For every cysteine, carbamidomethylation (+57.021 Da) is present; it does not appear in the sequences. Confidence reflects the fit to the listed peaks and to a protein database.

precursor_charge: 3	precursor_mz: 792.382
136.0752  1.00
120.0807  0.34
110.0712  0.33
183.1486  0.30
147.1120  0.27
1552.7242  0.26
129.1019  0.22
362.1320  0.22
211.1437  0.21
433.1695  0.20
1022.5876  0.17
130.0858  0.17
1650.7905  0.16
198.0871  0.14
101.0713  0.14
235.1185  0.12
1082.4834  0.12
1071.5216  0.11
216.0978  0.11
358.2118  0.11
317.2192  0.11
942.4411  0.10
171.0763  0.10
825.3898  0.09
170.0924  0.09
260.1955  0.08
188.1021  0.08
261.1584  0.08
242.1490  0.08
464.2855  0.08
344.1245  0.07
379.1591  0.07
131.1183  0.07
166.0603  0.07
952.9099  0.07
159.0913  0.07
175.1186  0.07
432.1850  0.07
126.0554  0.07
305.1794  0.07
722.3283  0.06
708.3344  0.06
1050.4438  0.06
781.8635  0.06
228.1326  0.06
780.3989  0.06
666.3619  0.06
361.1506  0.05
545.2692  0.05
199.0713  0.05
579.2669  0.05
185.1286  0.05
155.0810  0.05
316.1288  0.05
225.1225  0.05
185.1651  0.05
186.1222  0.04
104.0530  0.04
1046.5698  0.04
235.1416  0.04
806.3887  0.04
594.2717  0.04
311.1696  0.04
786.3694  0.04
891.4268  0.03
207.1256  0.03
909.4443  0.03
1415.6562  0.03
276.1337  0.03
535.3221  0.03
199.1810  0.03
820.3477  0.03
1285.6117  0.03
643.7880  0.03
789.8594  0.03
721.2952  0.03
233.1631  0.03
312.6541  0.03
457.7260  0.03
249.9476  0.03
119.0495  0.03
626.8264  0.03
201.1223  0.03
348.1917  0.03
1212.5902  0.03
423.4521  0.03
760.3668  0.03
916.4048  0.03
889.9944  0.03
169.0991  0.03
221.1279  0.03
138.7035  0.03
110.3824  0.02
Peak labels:
147.1120 y_1
260.1955 y_2
317.2192 y_3
464.2855 y_4
535.3221 y_5
666.3619 y_6
780.3989 y_7
1071.5216 y_9
1415.6562 y_12
708.3344 y_12++
1552.7242 y_13
825.3898 y_14++
216.0978 b_2
379.1591 b_3
129.1019 y_1-H2O
130.0858 y_1-NH3
891.4268 y_8-NH3
198.0871 b_2-H2O
199.0713 b_2-NH3
361.1506 b_3-H2O
362.1320 b_3-NH3
432.1850 b_4-H2O
433.1695 b_4-NH3
545.2692 b_5-H2O
942.4411 b_8-H2O
594.2717 b_10-H2O++
643.7880 b_11-H2O++
789.8594 b_13-NH3++
101.0713 a_1
188.1021 a_2
786.3694 p-H2O+++
185.1286 internal AL
235.1185 internal PH
276.1337 internal AFG
348.1917 internal YAL
579.2669 internal PHMNV
104.0530 Imm-M
110.0712 Imm-H
120.0807 Imm-F
136.0752 Imm-Y
Match: QSYALYPHMNVYQNMAFGLK
Probability: 0.99
Lower-ranked matches: n/a
Share of listed intensity explained: 61% | Backbone bonds with an ion: 13 of 19 | Observed mass: 2374.124 Da | Termini: one end was not made by the enzyme | Residues the ladder does not order: Q1-S2, A4-Y6, M9-V11, Y12-Q13

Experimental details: Enzyme used for proteolysis: trypsin. What were the spectra measured on? Q Exactive. Peaks come from MaxQuant's processed lists, in which most multiply charged fragments are given as 1+.